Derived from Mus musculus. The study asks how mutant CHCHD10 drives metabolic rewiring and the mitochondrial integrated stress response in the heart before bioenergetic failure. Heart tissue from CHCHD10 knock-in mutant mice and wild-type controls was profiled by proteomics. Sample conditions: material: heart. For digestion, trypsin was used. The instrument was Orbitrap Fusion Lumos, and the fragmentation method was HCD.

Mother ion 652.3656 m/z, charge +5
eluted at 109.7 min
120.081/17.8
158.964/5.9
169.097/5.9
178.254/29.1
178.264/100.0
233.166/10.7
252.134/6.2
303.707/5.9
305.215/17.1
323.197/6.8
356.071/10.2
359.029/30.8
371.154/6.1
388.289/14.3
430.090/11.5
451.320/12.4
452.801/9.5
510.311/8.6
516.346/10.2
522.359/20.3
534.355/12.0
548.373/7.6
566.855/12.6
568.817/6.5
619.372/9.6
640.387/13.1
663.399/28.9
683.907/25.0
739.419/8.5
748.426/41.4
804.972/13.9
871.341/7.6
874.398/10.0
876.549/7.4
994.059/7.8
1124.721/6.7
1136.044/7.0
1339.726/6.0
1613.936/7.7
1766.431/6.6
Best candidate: K[+304.2071]TEPATGFIDGDLIESFLDISRPK[+304.2071] (probable, 95%)
PTMs: a TMTpro tag on K1 and a TMTpro tag on K24; Elemental formula: C135[13C]14H239N31[15N]4O45; Bonds covered: 12 of 23; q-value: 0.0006; Organism: Mus musculus
Peak labels:
  748.426 y10^2
  663.399 b3
  683.907 y9^2
  120.081 F immonium
  305.215 tag ion
  804.972 y11^2
  640.387 y8^2
  566.855 y7^2
  451.320 y1
  534.355 b2
  516.346 b2-H2O
  452.801 y5^2
  510.311 y6^2
  739.419 y10-H2O^2
  548.373 y2
  323.197 b3-H2O^2
  568.817 b8^2
  169.097 internal-PA